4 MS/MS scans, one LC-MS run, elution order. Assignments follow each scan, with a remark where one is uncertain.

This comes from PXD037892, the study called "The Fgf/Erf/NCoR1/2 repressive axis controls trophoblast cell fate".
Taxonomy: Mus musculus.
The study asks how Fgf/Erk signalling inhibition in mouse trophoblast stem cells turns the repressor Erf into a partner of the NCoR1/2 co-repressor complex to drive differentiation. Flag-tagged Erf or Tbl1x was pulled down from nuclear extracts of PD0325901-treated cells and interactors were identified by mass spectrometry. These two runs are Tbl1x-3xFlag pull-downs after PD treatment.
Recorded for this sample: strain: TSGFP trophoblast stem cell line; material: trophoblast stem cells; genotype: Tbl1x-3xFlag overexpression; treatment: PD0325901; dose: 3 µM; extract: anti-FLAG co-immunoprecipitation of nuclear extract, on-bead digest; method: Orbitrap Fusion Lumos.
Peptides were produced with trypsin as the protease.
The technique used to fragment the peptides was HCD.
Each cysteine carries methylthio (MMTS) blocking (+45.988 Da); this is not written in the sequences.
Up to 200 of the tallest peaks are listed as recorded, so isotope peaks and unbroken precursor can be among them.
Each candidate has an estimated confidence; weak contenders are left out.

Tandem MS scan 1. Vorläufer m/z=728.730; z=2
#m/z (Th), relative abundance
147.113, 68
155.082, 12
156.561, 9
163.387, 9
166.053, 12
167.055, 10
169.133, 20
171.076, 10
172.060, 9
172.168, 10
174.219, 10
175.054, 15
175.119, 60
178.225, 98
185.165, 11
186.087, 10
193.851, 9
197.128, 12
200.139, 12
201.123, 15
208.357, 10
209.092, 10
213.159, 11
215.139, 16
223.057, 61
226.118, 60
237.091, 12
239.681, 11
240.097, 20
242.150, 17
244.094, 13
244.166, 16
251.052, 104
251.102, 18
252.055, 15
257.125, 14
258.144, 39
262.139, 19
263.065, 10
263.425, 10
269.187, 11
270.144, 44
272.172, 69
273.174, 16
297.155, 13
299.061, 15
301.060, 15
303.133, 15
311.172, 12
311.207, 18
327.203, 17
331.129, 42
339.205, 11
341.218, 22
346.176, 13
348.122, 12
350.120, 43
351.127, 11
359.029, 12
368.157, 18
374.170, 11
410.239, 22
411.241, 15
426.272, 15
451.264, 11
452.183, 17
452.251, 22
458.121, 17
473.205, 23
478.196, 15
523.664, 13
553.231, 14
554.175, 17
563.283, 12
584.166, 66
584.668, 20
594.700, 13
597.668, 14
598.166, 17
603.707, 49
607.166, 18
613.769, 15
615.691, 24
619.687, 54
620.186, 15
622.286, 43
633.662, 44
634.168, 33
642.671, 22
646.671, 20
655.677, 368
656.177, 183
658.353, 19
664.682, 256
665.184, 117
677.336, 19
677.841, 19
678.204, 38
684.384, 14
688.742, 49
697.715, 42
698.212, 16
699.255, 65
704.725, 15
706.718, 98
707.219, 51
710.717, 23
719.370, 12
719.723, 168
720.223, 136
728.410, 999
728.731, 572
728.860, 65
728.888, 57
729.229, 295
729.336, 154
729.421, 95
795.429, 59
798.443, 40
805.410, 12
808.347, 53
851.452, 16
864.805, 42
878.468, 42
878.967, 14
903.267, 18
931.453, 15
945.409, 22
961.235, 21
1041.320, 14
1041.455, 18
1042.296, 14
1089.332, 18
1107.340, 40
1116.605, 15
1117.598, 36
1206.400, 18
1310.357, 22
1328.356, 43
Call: no peptide assigned

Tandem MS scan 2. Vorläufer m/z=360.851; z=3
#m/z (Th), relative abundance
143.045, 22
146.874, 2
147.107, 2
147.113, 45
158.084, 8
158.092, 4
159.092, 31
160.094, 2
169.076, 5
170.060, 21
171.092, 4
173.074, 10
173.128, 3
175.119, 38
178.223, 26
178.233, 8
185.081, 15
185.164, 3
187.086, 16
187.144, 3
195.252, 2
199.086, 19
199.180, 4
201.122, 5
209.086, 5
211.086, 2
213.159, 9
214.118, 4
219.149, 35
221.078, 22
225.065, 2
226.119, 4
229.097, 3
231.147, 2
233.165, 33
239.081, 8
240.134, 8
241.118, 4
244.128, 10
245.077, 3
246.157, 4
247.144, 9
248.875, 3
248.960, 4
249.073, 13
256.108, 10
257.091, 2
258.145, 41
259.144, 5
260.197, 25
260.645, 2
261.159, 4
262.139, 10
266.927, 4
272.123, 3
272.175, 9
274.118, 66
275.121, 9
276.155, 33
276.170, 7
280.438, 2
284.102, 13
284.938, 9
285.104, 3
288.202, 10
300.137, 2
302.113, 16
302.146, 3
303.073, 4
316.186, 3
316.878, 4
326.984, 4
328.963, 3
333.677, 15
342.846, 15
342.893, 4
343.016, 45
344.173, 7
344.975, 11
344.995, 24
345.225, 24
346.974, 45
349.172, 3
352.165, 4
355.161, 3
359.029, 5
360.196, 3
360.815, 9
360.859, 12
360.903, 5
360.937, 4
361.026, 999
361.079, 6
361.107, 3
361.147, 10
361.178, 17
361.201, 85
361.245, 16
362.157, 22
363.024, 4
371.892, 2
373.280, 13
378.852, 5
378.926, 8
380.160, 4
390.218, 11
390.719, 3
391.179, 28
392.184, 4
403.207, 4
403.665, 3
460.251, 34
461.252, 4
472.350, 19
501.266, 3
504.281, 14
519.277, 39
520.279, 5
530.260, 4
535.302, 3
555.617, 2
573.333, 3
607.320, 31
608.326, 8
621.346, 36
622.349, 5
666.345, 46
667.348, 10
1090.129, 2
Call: DWLFKDEK
Posterior probability: 98%
Other contenders: none found
Peak assignments:
m/z 147.113: y1
m/z 159.092: imm W
m/z 160.094: imm W 13C
m/z 258.145: y2-18
m/z 274.118: a2
m/z 275.121: a2 13C
m/z 276.155: y2
m/z 284.102: b2-18
m/z 285.104: b2-18 13C
m/z 302.113: b2
m/z 333.677: y5^2
m/z 390.218: y6^2
m/z 390.719: y6^2 13C
m/z 391.179: y3
m/z 392.184: y3 13C
m/z 501.266: y4-18
m/z 504.281: internal-LFKD
m/z 519.277: y4
m/z 520.279: y4 13C
m/z 666.345: y5
m/z 667.348: y5 13C

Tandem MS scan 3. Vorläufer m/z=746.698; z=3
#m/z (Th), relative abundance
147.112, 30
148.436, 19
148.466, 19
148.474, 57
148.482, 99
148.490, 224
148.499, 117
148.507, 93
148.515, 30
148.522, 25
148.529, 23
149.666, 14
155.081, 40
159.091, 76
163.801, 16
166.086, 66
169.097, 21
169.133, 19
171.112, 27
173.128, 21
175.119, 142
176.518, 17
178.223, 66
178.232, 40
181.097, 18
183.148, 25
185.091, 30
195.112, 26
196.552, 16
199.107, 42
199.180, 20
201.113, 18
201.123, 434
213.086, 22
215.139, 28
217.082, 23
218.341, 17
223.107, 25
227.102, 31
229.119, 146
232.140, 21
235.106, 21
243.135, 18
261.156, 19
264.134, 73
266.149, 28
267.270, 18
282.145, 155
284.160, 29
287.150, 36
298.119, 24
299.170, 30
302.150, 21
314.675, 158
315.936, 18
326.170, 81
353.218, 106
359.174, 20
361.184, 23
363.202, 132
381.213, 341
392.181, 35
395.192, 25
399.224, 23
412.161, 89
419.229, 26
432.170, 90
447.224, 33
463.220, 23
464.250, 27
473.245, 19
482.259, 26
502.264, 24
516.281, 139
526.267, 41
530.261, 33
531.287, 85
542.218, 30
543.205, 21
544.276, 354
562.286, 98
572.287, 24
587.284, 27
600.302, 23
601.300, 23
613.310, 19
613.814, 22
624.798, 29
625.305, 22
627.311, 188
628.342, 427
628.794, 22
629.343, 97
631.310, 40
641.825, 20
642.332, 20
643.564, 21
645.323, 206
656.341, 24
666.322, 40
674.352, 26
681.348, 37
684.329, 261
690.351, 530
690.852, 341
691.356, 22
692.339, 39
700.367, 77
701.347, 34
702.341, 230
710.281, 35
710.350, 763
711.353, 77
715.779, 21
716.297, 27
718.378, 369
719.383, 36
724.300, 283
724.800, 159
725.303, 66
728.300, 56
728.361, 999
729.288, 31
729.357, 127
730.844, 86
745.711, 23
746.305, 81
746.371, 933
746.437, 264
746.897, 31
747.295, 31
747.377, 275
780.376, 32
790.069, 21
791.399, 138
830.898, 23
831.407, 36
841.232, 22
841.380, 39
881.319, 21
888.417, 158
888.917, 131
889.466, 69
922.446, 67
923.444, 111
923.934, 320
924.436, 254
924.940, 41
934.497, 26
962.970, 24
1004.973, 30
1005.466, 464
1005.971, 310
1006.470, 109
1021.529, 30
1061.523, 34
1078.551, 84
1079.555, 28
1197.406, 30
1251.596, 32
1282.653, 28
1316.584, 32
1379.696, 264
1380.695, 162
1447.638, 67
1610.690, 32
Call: QWNMWIPGFGSEEIRPYK
Posterior probability: 90%
Other contenders: none found
Peak assignments:
m/z 147.112: y1
m/z 159.091: imm W
m/z 287.150: a2
m/z 298.119: b2-17
m/z 412.161: b3-17
m/z 502.264: y8-18^2
m/z 542.218: b4-18
m/z 543.205: b4-17
m/z 613.310: y10^2
m/z 613.814: y10^2 13C
m/z 641.825: y11^2
m/z 642.332: y11^2 13C
m/z 681.348: y12-18^2
m/z 690.351: y12^2
m/z 690.852: y12^2 13C
m/z 691.356: y12^2 13C2
m/z 728.300: b5-18
m/z 841.380: b6-18
m/z 934.497: y7
m/z 1021.529: y8
m/z 1061.523: y9-17
m/z 1078.551: y9
m/z 1079.555: y9 13C
m/z 1379.696: y12
m/z 1380.695: y12 13C

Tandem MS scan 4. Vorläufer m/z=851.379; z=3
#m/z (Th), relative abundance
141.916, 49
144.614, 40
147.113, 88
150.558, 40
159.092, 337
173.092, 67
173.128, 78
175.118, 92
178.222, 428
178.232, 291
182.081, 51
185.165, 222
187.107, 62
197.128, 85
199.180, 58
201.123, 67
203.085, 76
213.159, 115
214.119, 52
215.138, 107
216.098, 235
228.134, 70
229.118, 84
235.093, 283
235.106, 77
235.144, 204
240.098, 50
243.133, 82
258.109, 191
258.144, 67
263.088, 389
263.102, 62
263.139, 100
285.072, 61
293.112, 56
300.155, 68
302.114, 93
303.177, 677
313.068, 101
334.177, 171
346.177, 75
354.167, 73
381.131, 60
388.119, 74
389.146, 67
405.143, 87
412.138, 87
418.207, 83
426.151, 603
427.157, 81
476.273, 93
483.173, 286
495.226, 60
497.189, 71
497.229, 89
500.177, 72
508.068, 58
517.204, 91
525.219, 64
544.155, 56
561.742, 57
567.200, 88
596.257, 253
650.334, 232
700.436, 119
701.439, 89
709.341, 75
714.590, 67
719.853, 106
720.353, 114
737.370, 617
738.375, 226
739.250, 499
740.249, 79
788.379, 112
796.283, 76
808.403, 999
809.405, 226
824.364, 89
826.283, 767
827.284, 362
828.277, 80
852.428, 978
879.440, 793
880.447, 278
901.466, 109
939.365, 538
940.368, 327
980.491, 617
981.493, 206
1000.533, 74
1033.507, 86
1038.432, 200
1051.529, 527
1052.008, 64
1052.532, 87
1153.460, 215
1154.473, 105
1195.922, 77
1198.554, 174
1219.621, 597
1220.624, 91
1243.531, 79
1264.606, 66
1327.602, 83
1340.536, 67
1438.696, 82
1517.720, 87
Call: not identified
Seems to contain ions of: LVSASTDNIVSQWDVLSGDCDQR [z=3] - y1 175.118, b2 213.159, y2 303.177, y3 418.207, y4 567.200, y6 739.250, b8 788.379, y7 826.283, b9 901.466, y8 939.365, b10 1000.533, y9 1038.432, y10 1153.460